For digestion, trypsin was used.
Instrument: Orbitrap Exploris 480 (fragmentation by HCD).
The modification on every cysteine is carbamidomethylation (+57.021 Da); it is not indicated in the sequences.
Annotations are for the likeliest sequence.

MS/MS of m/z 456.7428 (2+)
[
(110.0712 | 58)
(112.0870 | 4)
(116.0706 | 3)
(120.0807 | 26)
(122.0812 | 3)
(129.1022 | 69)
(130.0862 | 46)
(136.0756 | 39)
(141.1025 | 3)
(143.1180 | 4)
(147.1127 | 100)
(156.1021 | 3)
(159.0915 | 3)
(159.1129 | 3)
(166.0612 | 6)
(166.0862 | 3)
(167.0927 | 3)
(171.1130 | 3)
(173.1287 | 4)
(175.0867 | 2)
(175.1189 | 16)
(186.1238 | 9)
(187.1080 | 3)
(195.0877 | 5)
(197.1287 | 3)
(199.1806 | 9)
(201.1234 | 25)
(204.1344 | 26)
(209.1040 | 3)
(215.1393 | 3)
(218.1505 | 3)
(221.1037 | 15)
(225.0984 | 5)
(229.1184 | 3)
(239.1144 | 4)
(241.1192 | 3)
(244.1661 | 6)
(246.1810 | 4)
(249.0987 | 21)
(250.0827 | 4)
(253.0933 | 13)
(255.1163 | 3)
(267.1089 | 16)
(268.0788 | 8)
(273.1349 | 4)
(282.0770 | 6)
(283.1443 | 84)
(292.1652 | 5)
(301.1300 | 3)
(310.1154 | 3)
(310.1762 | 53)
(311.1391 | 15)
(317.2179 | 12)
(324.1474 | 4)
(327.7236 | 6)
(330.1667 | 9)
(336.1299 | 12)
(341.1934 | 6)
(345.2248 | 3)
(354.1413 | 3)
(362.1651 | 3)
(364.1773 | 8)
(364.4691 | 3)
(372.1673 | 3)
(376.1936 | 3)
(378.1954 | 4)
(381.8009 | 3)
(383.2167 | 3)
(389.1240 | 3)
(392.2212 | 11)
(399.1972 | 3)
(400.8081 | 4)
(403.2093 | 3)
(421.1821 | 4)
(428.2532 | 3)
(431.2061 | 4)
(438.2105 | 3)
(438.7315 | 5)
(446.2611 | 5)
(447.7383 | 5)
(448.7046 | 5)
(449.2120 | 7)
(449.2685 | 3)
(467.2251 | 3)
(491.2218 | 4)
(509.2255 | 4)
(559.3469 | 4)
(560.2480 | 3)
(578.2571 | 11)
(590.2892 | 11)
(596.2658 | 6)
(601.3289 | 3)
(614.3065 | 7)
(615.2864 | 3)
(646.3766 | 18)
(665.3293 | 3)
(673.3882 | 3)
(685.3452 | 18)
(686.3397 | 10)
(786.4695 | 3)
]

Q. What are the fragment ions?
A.
y1 +K	147.1127
y2 +G	204.1344
y3 +I	317.2179
y4 +E	446.2611
y5 +L	559.3469
y6 +S	646.3766
y7(2+) +H	392.2212
b2 +EH	267.1089
b3 +S	354.1413
b4 +L	467.2251
b5 +E	596.2658
y1-H2O	129.1022
y1-NH3	130.0862
y2-H2O	186.1238
y2-NH3	187.1080
y4-H2O	428.2532
y7-H2O(2+)	383.2167
b2-H2O	249.0987
b3-H2O	336.1299
b4-H2O	449.2120
b5-H2O	578.2571
a2	239.1144
parent-H2O(2+)	447.7383
int SLE	330.1667
imm H	110.0712

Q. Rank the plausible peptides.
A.
1. EHSLEIGK: firm